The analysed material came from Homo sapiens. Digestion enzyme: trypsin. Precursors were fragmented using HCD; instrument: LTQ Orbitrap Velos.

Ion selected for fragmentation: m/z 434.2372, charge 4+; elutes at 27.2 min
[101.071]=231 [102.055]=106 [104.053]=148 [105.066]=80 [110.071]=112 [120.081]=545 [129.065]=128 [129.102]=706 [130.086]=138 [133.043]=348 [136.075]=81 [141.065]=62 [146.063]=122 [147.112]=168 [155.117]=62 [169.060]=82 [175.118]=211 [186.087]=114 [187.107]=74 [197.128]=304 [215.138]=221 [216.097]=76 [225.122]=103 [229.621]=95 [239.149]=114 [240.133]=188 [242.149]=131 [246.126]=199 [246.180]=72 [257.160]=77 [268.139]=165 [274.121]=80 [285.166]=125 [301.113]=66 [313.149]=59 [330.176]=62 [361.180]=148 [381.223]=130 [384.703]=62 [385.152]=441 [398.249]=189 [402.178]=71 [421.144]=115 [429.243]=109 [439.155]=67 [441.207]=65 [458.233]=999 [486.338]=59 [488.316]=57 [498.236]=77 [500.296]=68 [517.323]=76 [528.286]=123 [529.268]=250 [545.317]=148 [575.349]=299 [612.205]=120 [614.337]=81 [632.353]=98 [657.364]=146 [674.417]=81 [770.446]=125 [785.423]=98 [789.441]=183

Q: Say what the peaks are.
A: a1 (101.071); imm. F (120.081); y1-18 (129.102); y1-17 (130.086); y1 (147.112); y2 (246.180); b2-17 (268.139); b2 (285.166); internal GQD (301.113); internal SNK (330.176); b3-17 (381.223); b3 (398.249); internal VSNK (429.243); y4 (488.316); a4 (517.323); b4-17 (528.286); b4 (545.317); y5 (575.349); b5-18 (614.337); b5 (632.353); y6 (674.417); y7 (789.441)

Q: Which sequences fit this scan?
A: QRLFSQGQDVSNKVK
How sure: 99%
Lower-ranked matches: none

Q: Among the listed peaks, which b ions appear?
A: b2, b3, b4 and b5.

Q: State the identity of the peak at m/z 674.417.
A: m/z 674.417 is labelled y6, which refers to the last 6 residues (VSNKVK), charge 1+.

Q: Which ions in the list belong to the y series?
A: y1, y2, y4, y5, y6 and y7.

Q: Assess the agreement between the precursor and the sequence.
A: Calculated m/z: 434.2378; error: -1.3 ppm.